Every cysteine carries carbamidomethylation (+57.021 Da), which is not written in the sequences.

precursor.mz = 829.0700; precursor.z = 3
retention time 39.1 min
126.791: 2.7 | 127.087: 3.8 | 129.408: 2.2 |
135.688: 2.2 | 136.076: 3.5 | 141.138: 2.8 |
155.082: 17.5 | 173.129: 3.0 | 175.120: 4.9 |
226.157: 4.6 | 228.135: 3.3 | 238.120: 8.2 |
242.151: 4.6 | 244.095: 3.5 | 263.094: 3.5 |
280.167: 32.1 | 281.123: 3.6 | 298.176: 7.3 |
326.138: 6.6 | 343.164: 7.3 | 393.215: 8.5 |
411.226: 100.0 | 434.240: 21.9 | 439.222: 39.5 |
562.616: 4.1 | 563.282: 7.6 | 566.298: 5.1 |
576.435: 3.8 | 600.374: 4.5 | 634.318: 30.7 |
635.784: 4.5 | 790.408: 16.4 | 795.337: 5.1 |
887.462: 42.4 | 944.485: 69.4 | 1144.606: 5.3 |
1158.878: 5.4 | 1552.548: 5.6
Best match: (+43.01)-AETLPGSGDSGPGTASLGPGVAETGTR
How sure: 90%
Mods: carbamylation on the N-terminus
Molecular formula: C101H165N31O42
Precursor mass error: +6.2 ppm
Backbone bonds with an ion: 9 of 26
Source protein: Scaffold attachment factor B2 (SAFB2, Q14151)
Residues: 2-28
Observed mass: 2484.188 Da
Order taken from the database: A1-E2, T3-A15, S16-L17, G20-V21, T24-T26
Matched peaks: [(175.12, "y1"), (228.14, "int(GVA)"), (244.10, "b2"), (434.24, "y4"), (563.28, "y5"), (634.32, "y6"), (790.41, "y8"), (887.46, "y9"), (944.49, "y10"), (1144.61, "y12")]

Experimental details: The origin of the sample is Homo sapiens. For digestion, trypsin was used. The peptide ions were fragmented by HCD.